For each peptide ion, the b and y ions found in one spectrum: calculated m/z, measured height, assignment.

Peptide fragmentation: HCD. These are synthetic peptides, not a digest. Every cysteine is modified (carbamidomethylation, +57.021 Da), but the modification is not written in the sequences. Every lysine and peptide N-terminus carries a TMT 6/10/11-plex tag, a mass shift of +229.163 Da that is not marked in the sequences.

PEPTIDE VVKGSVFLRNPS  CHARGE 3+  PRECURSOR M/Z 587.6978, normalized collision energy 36
203.103[100%] <y(2)>
317.146[15%] <y(3)>
329.239[47%] <b(1)>
393.286[11%] <b(3)++>
421.797[11%] <b(4)++>
428.307[21%] <b(2)>
465.313[32%] <b(5)++>
514.847[66%] <b(6)++>
586.331[8%] <y(5)>
644.923[66%] <b(8)++>
667.393[26%] <y(10)++>
716.927[62%] <y(11)++>
722.974[13%] <b(9)++>
733.399[17%] <y(6)>
832.468[13%] <y(7)>
919.500[9%] <y(8)>
976.521[21%] <y(9)>

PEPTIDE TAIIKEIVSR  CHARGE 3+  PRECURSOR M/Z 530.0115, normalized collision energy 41
175.119[60%] <y(1)>
262.151[10%] <y(2)>
331.218[18%] <b(1)>
361.219[9%] <y(3)>
402.255[31%] <b(2)>
474.303[26%] <y(4)>
480.806[8%] <y(6)++>
493.344[40%] <b(5)++>
515.339[52%] <b(3)>
537.348[11%] <y(7)++>
557.865[100%] <b(6)++>
593.890[10%] <y(8)++>
603.346[11%] <y(5)>
614.407[37%] <b(7)++>
628.423[17%] <b(4)>
629.408[25%] <y(9)++>
663.942[15%] <b(8)++>
707.458[25%] <b(9)++>
960.604[9%] <y(6)>
1073.688[8%] <y(7)>
1186.772[2%] <y(8)>

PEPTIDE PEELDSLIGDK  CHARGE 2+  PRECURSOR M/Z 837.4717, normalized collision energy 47
327.223[4%] <b(1)>
376.276[100%] <y(1)>
456.266[68%] <b(2)>
491.303[11%] <y(2)>
548.324[24%] <y(3)>
585.308[51%] <b(3)>
661.408[9%] <y(4)>
698.392[12%] <b(4)>
774.492[2%] <y(5)>
813.419[53%] <b(5)>
861.524[3%] <y(6)>
900.451[20%] <b(6)>
1013.535[3%] <b(7)>

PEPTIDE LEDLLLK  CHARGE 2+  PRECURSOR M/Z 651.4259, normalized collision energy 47
343.254[26%] <b(1)>
376.276[44%] <y(1)>
472.297[17%] <b(2)>
489.360[23%] <y(2)>
587.324[100%] <b(3)>
602.444[9%] <y(3)>
700.408[29%] <b(4)>
715.528[7%] <y(4)>
813.492[13%] <b(5)>
830.555[2%] <y(5)>
926.576[2%] <b(6)>
959.597[2%] <y(6)>

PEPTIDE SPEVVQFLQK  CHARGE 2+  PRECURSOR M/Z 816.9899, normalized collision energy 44
317.202[76%] <b(1)>
376.276[48%] <y(1)>
414.255[3%] <b(2)>
504.334[33%] <y(2)>
543.298[100%] <b(3)>
610.366[1%] <y(8)++>
617.418[24%] <y(3)>
642.366[63%] <b(4)>
741.434[34%] <b(5)>
764.487[21%] <y(4)>
869.493[33%] <b(6)>
892.545[12%] <y(5)>
991.614[11%] <y(6)>
1016.561[9%] <b(7)>
1090.682[2%] <y(7)>
1129.646[3%] <b(8)>
1316.778[4%] <y(9)>

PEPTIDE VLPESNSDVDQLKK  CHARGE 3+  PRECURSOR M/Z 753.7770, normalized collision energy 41
329.239[100%] <b(1)>
367.270[2%] <y(2)++>
376.276[26%] <y(1)>
423.812[4%] <y(3)++>
442.323[53%] <b(2)>
487.842[21%] <y(4)++>
539.375[2%] <b(3)>
545.355[7%] <y(5)++>
594.889[8%] <y(6)++>
668.418[11%] <b(4)>
695.919[3%] <y(8)++>
733.534[12%] <y(2)>
755.450[5%] <b(5)>
796.456[5%] <y(10)++>
846.618[5%] <y(3)>
860.978[2%] <y(11)++>
869.493[3%] <b(6)>
909.504[12%] <y(12)++>
974.676[5%] <y(4)>
1071.552[9%] <b(8)>
1089.703[5%] <y(5)>
1188.772[2%] <y(6)>
1285.647[5%] <b(10)>
1303.799[2%] <y(7)>
1390.831[2%] <y(8)>
1413.706[2%] <b(11)>

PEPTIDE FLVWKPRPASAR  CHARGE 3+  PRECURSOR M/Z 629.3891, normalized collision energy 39
175.119[100%] <y(1)>
246.156[6%] <y(2)>
377.239[55%] <b(1)>
377.720[11%] <y(7)++>
490.323[37%] <b(2)>
501.278[34%] <y(5)>
556.349[8%] <y(8)++>
566.868[55%] <b(5)++>
589.391[26%] <b(3)>
615.394[40%] <b(6)++>
649.388[12%] <y(9)++>
693.445[6%] <b(7)++>
698.922[18%] <y(10)++>
755.464[49%] <y(11)++>
775.470[8%] <b(4)>
821.006[18%] <b(10)++>
856.524[86%] <b(11)++>

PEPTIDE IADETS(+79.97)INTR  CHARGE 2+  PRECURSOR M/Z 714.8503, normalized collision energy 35
175.119[94%] <y(1)>
276.167[22%] <y(2)>
343.254[62%] <b(1)>
390.210[17%] <y(3)>
414.291[17%] <b(2)>
503.294[27%] <y(4)>
529.318[100%] <b(3)>
658.361[36%] <b(4)>
759.409[18%] <b(5)>

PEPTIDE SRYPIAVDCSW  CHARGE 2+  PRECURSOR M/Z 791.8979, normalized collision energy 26
205.097[4%] <y(1)>
292.129[11%] <y(2)>
423.755[5%] <b(5)++>
452.160[6%] <y(3)>
459.274[8%] <b(6)++>
473.303[6%] <b(2)>
508.808[13%] <b(7)++>
566.322[100%] <b(8)++>
567.187[4%] <y(4)>
636.367[6%] <b(3)>
646.337[26%] <b(9)++>
666.255[2%] <y(5)>
689.853[38%] <b(10)++>
737.292[2%] <y(6)>
846.503[10%] <b(5)>
917.541[7%] <b(6)>
947.429[4%] <y(8)>
1016.609[15%] <b(7)>
1131.636[18%] <b(8)>
1266.594[2%] <y(10)>
1291.667[5%] <b(9)>
1378.699[6%] <b(10)>

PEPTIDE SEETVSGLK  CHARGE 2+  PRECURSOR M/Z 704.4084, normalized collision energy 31
317.202[12%] <b(1)>
376.276[65%] <y(1)>
446.245[35%] <b(2)>
546.381[36%] <y(3)>
575.287[57%] <b(3)>
633.413[100%] <y(4)>
676.335[40%] <b(4)>
732.482[44%] <y(5)>
775.404[68%] <b(5)>
833.529[61%] <y(6)>
862.436[34%] <b(6)>
919.457[29%] <b(7)>
962.572[43%] <y(7)>
1032.541[37%] <b(8)>
1091.615[30%] <y(8)>

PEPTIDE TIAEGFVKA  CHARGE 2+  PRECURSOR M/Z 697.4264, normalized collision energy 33
331.218[75%] <b(1)>
444.302[56%] <b(2)>
447.313[43%] <y(2)>
515.339[40%] <b(3)>
546.381[25%] <y(3)>
644.382[62%] <b(4)>
652.903[100%] <b(8)++>
693.450[11%] <y(4)>
701.403[19%] <b(5)>
750.471[66%] <y(5)>
848.472[26%] <b(6)>
879.514[33%] <y(6)>
947.540[25%] <b(7)>
950.551[53%] <y(7)>
1063.635[34%] <y(8)>

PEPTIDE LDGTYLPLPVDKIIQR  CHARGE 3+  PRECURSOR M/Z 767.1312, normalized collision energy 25
175.119[17%] <y(1)>
343.254[16%] <b(1)>
443.805[100%] <y(5)++>
458.281[43%] <b(2)>
501.319[7%] <y(6)++>
599.379[50%] <y(8)++>
616.350[11%] <b(4)>
704.448[52%] <y(10)++>
779.414[36%] <b(5)>
842.522[11%] <y(12)++>
886.024[6%] <b(12)++>
892.498[53%] <b(6)>
921.556[75%] <y(14)++>
942.566[8%] <b(13)++>
979.070[21%] <y(15)++>
1063.137[32%] <b(15)++>
1102.635[25%] <b(8)>
1197.752[39%] <y(8)>
1407.889[13%] <y(10)>
1413.783[40%] <b(11)>